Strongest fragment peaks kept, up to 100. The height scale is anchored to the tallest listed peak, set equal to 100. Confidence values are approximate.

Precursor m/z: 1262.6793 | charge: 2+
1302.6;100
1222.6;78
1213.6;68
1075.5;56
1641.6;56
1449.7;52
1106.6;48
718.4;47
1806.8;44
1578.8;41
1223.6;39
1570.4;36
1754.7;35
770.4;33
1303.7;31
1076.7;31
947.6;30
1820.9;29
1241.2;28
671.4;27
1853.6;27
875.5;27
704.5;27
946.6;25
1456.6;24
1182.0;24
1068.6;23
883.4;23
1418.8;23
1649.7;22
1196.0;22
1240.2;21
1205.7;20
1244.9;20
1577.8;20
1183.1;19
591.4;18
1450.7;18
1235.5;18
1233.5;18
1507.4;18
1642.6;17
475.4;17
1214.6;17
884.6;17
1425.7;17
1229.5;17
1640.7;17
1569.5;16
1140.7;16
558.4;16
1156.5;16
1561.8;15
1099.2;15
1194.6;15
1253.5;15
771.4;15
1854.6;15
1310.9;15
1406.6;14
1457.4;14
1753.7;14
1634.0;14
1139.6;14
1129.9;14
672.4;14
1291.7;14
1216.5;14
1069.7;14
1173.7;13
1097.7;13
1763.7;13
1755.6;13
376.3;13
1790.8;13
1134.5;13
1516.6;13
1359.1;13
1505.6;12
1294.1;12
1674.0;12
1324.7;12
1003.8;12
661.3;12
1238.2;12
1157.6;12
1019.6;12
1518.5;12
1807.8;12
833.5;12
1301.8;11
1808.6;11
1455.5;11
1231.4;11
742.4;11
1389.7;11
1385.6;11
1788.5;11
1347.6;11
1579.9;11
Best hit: [TMT6plex]-IFTLGNAEFPVSWDNEVK[TMT6plex]
Assignment confidence: high
PTMs: a TMT 6/10/11-plex tag on the N-terminus and a TMT 6/10/11-plex tag on K18 | Formula: C112[13C]8H180N24[15N]2O33 | Monoisotopic mass: 2523.3415 Da | Error: +1.0 ppm | Matched intensity: 43% | Cleavages seen: 14 of 17 | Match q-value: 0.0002 | Source protein: Actin-histidine N-methyltransferase (Setd3, Q91WC0) | Protein positions: 408-425 | Order not fixed by the main ion series: I1-T3, N15-E16
What each peak is: 1302.6 [y9+], 1222.6 [b9+], 1075.5 [b8+], 1449.7 [y10+], 1106.6 [y7+], 718.4 [y4+], 1806.8 [b14+], 1578.8 [y11+], 1223.6 [b9+ 13C], 1303.7 [y9+ 13C], 1076.7 [b8+ 13C], 1820.9 [y14+], 875.5 [b6+], 704.5 [b4+], 946.6 [b7+], 1418.8 [b11+], 1649.7 [y12+], 1205.7 [y8+], 591.4 [b3+], 1450.7 [y10+ 13C], 475.4 [y2+], 1561.8 [y11-NH3+], 1253.5 [precursor-H2O++], 1763.7 [y13+], 376.3 [y1+], 1505.6 [b12+], 1019.6 [y6+], 1807.8 [b14+ 13C], 833.5 [y5+], 1301.8 [b10-H2O+], 1579.9 [y11+ 13C]

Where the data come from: The sample was sourced from Mus musculus. Enzyme: trypsin. The instrument was LTQ Orbitrap Velos, and the fragmentation method was CID. Fragment masses are of low resolution, good to about 0.5 m/z.